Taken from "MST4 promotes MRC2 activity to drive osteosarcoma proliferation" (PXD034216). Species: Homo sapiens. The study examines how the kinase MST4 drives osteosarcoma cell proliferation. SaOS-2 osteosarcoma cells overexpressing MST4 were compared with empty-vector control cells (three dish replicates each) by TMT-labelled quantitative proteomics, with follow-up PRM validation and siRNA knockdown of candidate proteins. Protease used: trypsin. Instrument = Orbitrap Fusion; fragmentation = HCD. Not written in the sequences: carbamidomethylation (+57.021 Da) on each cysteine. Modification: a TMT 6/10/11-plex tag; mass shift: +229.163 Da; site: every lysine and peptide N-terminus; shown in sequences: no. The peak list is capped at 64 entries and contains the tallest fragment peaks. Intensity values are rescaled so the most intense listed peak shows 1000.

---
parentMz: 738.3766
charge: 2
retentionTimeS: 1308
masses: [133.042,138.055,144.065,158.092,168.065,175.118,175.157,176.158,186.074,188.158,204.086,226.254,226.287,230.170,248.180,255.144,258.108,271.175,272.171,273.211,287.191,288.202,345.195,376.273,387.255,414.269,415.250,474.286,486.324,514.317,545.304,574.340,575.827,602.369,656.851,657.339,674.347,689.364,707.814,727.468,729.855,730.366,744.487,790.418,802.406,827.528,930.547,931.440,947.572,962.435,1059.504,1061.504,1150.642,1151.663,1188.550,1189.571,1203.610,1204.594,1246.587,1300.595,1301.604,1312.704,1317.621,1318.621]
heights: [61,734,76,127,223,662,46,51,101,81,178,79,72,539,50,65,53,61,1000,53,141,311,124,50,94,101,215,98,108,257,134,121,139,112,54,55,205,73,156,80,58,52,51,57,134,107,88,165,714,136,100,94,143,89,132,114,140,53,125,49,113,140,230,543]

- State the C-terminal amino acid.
  R, that is, arginine.

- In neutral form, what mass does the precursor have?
  Mass (neutral) 1474.739 Da, computed as (m/z − 1.00728) × 2.

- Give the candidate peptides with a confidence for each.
  GQVCQEQELR [99%]

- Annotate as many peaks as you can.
  C(cam) immonium 133.042 | y1-NH3 158.092 | y1 175.118 | tag ion 230.170 | y2-NH3 271.175 | b1 287.191 | y2 288.202 | a2 387.255 | b2 415.250 | a3 486.324 | b3 514.317 | y4 545.304 | b4 674.347 | b5 802.406 | b6 931.440 | y7 962.435 | b7 1059.504 | y8 1061.504 | b8 1188.550

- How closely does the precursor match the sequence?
  Calc. m/z 738.3773, error -1.0 ppm.